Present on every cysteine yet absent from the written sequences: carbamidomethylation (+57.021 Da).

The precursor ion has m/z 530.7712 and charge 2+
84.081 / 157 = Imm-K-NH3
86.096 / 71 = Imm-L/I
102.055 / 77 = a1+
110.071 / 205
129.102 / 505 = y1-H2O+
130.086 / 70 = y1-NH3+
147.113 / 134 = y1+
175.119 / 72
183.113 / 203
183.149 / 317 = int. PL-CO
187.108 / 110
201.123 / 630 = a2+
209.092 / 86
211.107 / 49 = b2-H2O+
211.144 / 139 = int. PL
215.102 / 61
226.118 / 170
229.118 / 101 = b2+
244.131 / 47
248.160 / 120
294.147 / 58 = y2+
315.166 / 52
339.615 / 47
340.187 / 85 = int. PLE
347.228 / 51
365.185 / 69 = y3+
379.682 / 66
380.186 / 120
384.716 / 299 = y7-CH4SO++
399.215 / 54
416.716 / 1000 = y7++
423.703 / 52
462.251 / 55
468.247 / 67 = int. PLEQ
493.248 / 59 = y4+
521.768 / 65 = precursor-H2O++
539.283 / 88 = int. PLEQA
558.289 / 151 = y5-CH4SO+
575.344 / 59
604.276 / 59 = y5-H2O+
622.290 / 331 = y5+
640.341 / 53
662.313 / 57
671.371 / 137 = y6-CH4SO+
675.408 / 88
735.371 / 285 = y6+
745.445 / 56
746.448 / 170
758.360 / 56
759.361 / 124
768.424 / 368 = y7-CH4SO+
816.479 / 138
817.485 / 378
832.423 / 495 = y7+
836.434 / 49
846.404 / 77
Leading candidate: EVPLEQAM[Oxidation]K
How sure: 99%
Chemical formula: C45H77N11O16S
Calculated monoisotopic mass: 1059.5270 Da
Share of listed intensity explained: 67%
Cleavages seen: 7 of 8
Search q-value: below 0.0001
Organism: Toxoplasma gondii
Neutral mass: 1059.528 Da
Order taken from the database: E1-V2
Apparently also in the isolation window: DKAAVIDVTK [z=2] - 244.131 -> b2+, 248.160 -> y2+, 315.166 -> b3+, 347.228 -> y3+, 575.344 -> y5+, 745.445 -> y7+, 816.479 -> y8+

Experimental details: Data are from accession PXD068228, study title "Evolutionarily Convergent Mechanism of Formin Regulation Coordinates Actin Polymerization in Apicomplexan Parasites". Biological source: Toxoplasma gondii ME49. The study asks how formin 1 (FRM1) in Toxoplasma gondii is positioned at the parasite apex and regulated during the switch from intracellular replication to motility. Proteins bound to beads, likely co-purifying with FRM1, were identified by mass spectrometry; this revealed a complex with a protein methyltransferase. Conditions of this sample: strain: ME49; extract: in-gel tryptic digest. Enzyme: trypsin. Mass spectrometer used: Orbitrap Eclipse.